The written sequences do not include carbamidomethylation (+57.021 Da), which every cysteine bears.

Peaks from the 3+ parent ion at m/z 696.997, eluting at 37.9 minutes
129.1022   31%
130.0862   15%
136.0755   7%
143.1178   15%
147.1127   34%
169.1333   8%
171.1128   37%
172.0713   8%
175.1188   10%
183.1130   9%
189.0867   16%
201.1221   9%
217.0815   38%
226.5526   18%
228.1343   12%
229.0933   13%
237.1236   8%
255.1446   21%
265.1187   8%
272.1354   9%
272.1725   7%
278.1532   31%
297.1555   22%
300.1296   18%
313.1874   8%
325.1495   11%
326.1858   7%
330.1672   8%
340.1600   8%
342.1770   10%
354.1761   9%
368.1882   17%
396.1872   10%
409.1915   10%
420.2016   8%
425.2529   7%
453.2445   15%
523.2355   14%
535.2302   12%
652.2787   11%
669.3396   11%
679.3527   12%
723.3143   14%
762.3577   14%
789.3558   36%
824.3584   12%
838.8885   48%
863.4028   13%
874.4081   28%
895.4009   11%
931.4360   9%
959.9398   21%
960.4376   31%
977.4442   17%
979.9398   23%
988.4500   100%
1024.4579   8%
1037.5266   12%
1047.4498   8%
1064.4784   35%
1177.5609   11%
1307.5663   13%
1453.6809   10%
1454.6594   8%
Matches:
1. IGGNAVNRPGEEATAENMMK, probability 99%
Mods: none; Elemental formula: C84H141N27O31S2; Backbone bonds with an ion: 15 of 19; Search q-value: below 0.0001; From protein: Carbamate kinase (Ferpe_2062, H9UF15); Position in protein: 9-28; Measured neutral mass: 2087.969 Da; Termini: one end was not made by the enzyme; Residues the ladder does not order: N7-R8, P9-E12
Labelled peaks:
| m/z | ion |
|---|---|
| 147.1127 | y1 |
| 278.1532 | y2 |
| 409.1915 | y3 |
| 523.2355 | y4 |
| 652.2787 | y5 |
| 723.3143 | y6 |
| 824.3584 | y7 |
| 895.4009 | y8 |
| 1307.5663 | y12 |
| 789.3558 | y14^2+ |
| 838.8885 | y15^2+ |
| 874.4081 | y16^2+ |
| 931.4360 | y17^2+ |
| 959.9398 | y18^2+ |
| 988.4500 | y19^2+ |
| 171.1128 | b2 |
| 228.1343 | b3 |
| 342.1770 | b4 |
| 129.1022 | y1-H2O |
| 130.0862 | y1-NH3 |
| 979.9398 | y19-NH3^2+ |
| 325.1495 | b4-NH3 |
| 396.1872 | b5-NH3 |
| 1177.5609 | b12-NH3 |
| 143.1178 | a2 |
| 172.0713 | GN internal |
| 229.0933 | GGN internal |
| 300.1296 | GGNA internal |
| 960.4376 | y18^2+ isotope |

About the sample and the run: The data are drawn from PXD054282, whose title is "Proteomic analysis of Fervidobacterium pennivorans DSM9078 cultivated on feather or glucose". Sample species: Fervidobacterium pennivorans DSM 9078. Recorded for this sample: strain: DSM 9078; genome: CP003260. The proteins underwent trypsin digestion. Instrument for these spectra: Orbitrap Exploris 480.